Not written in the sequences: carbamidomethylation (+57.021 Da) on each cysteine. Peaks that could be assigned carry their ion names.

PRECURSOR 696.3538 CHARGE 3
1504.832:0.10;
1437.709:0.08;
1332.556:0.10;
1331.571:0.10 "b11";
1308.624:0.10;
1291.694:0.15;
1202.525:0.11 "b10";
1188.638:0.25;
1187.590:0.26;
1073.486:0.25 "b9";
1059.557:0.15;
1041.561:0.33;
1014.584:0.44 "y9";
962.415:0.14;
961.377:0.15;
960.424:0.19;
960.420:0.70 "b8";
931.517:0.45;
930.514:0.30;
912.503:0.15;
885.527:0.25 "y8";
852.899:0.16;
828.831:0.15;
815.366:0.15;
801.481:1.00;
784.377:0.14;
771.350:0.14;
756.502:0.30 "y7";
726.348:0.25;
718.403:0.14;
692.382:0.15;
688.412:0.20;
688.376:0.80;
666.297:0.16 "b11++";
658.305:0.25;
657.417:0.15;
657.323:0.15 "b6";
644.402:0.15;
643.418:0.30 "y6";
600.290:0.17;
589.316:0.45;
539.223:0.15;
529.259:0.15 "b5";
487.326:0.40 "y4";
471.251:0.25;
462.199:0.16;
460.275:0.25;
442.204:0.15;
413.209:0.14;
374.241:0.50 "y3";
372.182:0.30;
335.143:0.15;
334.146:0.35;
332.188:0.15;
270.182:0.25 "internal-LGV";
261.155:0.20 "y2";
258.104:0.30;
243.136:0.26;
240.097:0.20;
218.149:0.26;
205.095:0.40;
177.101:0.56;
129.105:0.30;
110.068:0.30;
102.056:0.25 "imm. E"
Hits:
1. KGDEVQCE(+14.02)IEELGVIINK (fairly confident)
Molecular formula: C89H151N23O32S | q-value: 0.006 | Observed mass: 2086.040 Da | Order taken from the database: K1-V5, C7-E8, G13-V14, N17-K18

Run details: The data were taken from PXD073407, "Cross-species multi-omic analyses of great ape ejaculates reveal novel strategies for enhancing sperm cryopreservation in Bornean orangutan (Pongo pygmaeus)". Organisms in this study: Pan troglodytes and Pongo pygmaeus. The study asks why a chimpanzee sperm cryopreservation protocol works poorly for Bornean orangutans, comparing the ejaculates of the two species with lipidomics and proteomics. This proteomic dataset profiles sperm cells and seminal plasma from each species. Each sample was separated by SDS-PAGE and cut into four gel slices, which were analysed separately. The sample: material: sperm cells. Proteins were subjected to digestion with trypsin. Mass spectrometer used: Orbitrap Fusion.